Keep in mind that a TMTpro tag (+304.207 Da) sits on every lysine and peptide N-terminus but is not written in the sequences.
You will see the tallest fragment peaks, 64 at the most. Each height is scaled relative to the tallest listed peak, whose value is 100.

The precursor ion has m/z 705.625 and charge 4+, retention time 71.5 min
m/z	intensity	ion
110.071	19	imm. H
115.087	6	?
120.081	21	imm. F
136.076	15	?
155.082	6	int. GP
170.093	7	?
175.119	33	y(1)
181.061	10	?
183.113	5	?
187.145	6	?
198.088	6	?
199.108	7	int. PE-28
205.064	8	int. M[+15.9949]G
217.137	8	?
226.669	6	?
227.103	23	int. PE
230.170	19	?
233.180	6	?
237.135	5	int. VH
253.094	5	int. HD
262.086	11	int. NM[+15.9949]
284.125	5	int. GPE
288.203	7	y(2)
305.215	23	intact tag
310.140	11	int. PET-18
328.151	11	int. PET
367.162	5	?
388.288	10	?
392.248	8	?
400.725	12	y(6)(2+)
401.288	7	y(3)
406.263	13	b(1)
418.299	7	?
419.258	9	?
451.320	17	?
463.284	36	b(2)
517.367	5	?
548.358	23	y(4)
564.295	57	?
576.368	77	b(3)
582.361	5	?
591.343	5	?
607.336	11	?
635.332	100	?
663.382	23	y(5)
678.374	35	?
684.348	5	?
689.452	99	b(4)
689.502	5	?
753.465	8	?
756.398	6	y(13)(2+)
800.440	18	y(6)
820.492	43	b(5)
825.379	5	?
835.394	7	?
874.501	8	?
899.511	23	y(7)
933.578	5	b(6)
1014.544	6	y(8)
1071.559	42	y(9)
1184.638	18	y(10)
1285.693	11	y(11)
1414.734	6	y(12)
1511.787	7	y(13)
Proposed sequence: TGILMLNM[+15.9949]GGPETLGDVHDFLLR (0.99)
PTMs: oxidation on M8
Elemental formula: C118[13C]7H204N30[15N]2O37S2
Monoisotopic mass: 2818.4682 Da
Matched intensity: 62%
Cleavages seen: 19 of 22
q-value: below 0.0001
Protein match: Ferrochelatase, mitochondrial (FECH, P22830)
Residues: 69-91
Organism: Homo sapiens

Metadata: Origin (species): Homo sapiens. Recorded for this sample: strain: LNCaP; material: nuclear lysate. The peptides result from digestion with trypsin. Fragment spectra were generated by HCD and measured on Orbitrap Exploris 480.